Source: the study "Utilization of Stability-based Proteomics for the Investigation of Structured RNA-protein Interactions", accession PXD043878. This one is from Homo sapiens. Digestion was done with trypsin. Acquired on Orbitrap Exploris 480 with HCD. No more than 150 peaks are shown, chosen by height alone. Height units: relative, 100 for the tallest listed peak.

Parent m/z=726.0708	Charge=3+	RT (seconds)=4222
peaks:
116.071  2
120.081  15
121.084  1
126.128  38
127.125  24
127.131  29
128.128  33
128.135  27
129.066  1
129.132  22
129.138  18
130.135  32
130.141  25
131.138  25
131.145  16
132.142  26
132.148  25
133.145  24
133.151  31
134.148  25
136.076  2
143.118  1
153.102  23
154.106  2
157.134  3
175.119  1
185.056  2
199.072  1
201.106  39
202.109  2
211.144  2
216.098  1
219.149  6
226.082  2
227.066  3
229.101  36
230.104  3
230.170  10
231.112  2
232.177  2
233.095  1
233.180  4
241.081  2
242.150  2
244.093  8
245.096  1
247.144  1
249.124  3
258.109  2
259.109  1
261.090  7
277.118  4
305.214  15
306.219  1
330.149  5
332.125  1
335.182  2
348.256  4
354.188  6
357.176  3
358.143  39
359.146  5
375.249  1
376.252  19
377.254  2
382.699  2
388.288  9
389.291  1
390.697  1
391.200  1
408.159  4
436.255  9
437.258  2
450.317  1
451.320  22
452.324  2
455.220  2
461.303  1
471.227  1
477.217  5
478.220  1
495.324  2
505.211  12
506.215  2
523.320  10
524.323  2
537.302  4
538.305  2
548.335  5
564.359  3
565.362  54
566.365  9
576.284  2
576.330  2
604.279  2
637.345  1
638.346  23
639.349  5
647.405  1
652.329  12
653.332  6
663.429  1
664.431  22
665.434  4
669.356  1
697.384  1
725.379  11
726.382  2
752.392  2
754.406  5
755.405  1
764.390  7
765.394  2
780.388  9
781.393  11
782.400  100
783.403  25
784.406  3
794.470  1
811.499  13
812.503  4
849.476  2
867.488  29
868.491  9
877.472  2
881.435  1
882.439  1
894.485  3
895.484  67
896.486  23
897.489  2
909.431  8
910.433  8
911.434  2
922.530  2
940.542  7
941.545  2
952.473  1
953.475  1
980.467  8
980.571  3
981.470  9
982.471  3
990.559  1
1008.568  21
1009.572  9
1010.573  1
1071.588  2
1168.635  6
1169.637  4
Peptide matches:
1. [TMTpro]-AFDSGIIPMEFVNK[TMTpro] [secure]
Formula: C88[13C]14H160N18[15N]4O27S | Mass error: +0.5 ppm | Explained intensity: 82% | Backbone bonds with an ion: 12 of 13 | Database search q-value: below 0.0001 | Species: Homo sapiens | Order not shown by the fragments: S4-G5
Peaks accounted for: 451.320 = y(1); 565.362 = y(2); 664.431 = y(3); 811.499 = y(4); 940.542 = y(5); 1071.588 = y(6); 1168.635 = y(7); 376.252 = b(1); 523.320 = b(2); 638.346 = b(3); 782.400 = b(5); 895.484 = b(6); 1008.568 = b(7); 548.335 = y(2)-NH3; 647.405 = y(3)-NH3; 794.470 = y(4)-NH3; 922.530 = y(5)-H2O; 764.390 = b(5)-H2O; 877.472 = b(6)-H2O; 990.559 = b(7)-H2O; 348.256 = a(1); 495.324 = a(2); 754.406 = a(5); 867.488 = a(6); 980.571 = a(7); 201.106 = PM-CO internal; 211.144 = IP internal; 219.149 = FV-CO internal; 229.101 = PM internal; 233.095 = ME-CO internal; 247.144 = FV internal; 249.124 = EF-CO internal; 259.109 = EF-H2O internal; 261.090 = ME internal; 277.118 = EF internal; 358.143 = PME internal; 408.159 = MEF internal; 471.227 = IPME internal; 505.211 = PMEF internal; 604.279 = PMEFV internal; 120.081 = immonium F; 305.214 = tag ion; 126.128 = tag reporter; 127.125 = tag reporter; 127.131 = tag reporter; 128.128 = tag reporter; 128.135 = tag reporter; 129.132 = tag reporter; 129.138 = tag reporter; 130.135 = tag reporter; 130.141 = tag reporter; 131.138 = tag reporter; 131.145 = tag reporter; 132.142 = tag reporter; 132.148 = tag reporter; 133.145 = tag reporter; 133.151 = tag reporter; 134.148 = tag reporter; 121.084 = immonium F+i; 202.109 = PM-CO internal+i; 230.104 = PM internal+i; 306.219 = tag ion+i; 359.146 = PME internal+i; 377.254 = b(1)+i; 452.324 = y(1)+i; 506.215 = PMEF internal+i; 524.323 = b(2)+i; 566.365 = y(2)+i; 639.349 = b(3)+i; 665.434 = y(3)+i; 755.405 = a(5)+i; 765.394 = b(5)-H2O+i; 783.403 = b(5)+i; 784.406 = b(5)+2i; 812.503 = y(4)+i; 868.491 = a(6)+i; 896.486 = b(6)+i; 897.489 = b(6)+2i; 941.545 = y(5)+i; 1009.572 = b(7)+i; 1010.573 = b(7)+2i; 1169.637 = y(7)+i